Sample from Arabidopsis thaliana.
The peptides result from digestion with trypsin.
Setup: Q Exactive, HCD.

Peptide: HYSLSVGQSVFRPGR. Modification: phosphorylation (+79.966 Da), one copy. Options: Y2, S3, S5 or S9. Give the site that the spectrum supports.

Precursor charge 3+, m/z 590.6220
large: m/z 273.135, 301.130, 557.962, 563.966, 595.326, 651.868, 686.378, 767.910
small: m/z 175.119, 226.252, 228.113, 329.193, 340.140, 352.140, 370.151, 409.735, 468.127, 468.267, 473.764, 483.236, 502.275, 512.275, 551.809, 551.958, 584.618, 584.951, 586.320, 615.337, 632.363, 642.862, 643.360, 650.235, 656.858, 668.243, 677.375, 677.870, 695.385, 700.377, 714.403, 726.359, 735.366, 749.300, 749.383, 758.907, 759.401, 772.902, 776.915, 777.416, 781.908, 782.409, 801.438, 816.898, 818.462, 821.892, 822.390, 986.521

Take b2 at 301.130 and y13²⁺ at 735.366: this evidence fits S3 and not Y2. The ions b3 at 468.127, y11²⁺ at 595.326 and y12²⁺ at 651.868 fit S3 and not S5. ion(s): y9²⁺ at 502.275, y11²⁺ at 595.326 and y12²⁺ at 651.868 | fits: S3 | does not fit: S9. The modification is on S3: HYS[Phospho]LSVGQSVFRPGR.

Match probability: 0.99
Annotated peaks:
y1 175.119
a2 273.135
b2 301.130
y3 329.193
b3-H3PO4 370.151
y7²⁺ 409.735
b3 468.127
y4-NH3 468.267
y8²⁺ 473.764
b4-H3PO4 483.236
y9²⁺ 502.275
y10²⁺ 551.809
precursor-H3PO4³⁺ 557.962
precursor-H2O³⁺ 584.618
precursor-H2O³⁺ 13C 584.951
y11-H2O²⁺ 586.320
y11²⁺ 595.326
y5-NH3 615.337
y5 632.363
y12-H2O²⁺ 642.862
y12-NH3²⁺ 643.360
b5-H2O 650.235
y12²⁺ 651.868
b5 668.243
y13-H3PO4²⁺ 686.378
y6-NH3 714.403
b7-H3PO4 726.359
y13²⁺ 735.366
b6-H2O 749.300
b14-H3PO4²⁺ 749.383
y14-H3PO4²⁺ 767.910
y7-NH3 801.438
y14²⁺ 816.898
y7 818.462
y9-NH3 986.521